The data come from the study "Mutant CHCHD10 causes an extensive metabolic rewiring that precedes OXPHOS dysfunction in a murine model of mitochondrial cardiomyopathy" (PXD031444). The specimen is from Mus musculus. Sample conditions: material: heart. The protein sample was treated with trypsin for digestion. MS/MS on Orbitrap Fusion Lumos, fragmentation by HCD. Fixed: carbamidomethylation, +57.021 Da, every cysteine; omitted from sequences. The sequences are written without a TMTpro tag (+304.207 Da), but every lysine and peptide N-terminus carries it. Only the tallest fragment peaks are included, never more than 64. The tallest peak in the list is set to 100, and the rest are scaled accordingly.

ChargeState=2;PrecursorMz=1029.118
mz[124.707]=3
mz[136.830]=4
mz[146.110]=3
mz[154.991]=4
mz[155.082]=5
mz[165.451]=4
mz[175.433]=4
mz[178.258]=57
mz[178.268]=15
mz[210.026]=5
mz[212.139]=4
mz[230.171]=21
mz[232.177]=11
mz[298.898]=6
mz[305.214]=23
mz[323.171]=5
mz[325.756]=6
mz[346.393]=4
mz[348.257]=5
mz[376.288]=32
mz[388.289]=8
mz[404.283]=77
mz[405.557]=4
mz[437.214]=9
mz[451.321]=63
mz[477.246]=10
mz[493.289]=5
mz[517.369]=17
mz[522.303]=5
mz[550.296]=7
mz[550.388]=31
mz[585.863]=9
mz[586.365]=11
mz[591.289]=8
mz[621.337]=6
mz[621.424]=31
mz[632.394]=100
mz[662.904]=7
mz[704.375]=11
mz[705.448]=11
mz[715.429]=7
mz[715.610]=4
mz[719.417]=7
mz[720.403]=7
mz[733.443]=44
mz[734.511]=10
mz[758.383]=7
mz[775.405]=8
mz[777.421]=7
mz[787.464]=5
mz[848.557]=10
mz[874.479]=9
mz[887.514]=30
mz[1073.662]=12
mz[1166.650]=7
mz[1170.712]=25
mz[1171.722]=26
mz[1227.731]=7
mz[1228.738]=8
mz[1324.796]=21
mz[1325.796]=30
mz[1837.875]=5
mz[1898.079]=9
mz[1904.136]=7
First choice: VLDTPGPPQNLAVK, very strong
Modifications: only the fixed ones
Theoretical neutral mass: 2056.2178 Da
Cleavages seen: 12 of 13
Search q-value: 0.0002
Measured neutral mass: 2056.221 Da
Order taken from the database: P8-Q9
Fragment assignments: 155.082 -> internal PG, 305.214 -> whole tag, 323.171 -> internal PPQ, 376.288 -> a1, 404.283 -> b1, 437.214 -> internal PPQN, 451.321 -> y1, 477.246 -> internal PGPPQ, 517.369 -> b2, 550.296 -> internal PPQNL, 550.388 -> y2, 585.863 -> y8²⁺, 586.365 -> y8²⁺ iso1, 591.289 -> internal PGPPQN, 621.337 -> internal PPQNLA, 621.424 -> y3, 632.394 -> b3, 662.904 -> y10²⁺, 705.448 -> a4, 715.429 -> b4-H2O, 733.443 -> b4, 734.511 -> y4, 848.557 -> y5, 887.514 -> b6, 1073.662 -> y7, 1170.712 -> y8, 1171.722 -> y8 iso1, 1227.731 -> y9, 1228.738 -> y9 iso1, 1324.796 -> y10, 1325.796 -> y10 iso1